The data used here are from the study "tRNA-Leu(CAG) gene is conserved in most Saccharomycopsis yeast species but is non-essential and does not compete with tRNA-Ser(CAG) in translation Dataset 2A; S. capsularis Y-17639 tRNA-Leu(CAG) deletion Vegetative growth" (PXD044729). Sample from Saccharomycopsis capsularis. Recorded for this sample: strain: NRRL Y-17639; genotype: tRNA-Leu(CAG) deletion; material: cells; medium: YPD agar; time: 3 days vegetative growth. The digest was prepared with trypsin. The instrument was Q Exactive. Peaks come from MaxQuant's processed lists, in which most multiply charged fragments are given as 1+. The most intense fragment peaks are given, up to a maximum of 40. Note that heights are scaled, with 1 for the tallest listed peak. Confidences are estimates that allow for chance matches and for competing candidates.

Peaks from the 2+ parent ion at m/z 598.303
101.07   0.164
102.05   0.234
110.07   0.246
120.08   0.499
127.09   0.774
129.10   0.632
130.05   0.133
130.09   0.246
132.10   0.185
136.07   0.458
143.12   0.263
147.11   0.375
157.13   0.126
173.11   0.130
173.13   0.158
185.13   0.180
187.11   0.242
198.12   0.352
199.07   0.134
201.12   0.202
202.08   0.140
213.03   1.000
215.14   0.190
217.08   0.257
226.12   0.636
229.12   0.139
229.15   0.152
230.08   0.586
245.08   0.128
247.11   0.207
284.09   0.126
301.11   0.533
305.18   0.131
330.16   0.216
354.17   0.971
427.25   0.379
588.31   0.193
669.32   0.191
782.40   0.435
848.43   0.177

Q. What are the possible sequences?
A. NDAIINSSSFK
Reliability: 99%

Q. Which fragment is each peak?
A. F immonium 120.08 | y1-H2O 129.10 | y1-NH3 130.09 | y1 147.11 | a2 202.08 | b2 230.08 | b3-NH3 284.09 | b3 301.11 | y6 669.32 | y7 782.40

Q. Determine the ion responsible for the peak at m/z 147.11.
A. Assignment for m/z 147.11: y1, i.e. the last residue (K), charge 1+.

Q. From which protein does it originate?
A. Bifunctional phosphoribosylaminoimidazolecarboxamide formyltransferase/IMP cyclohydrolase (DASC09_018750, A0AAV5QJJ6, Saccharomycopsis crataegensis), residues 387 to 397.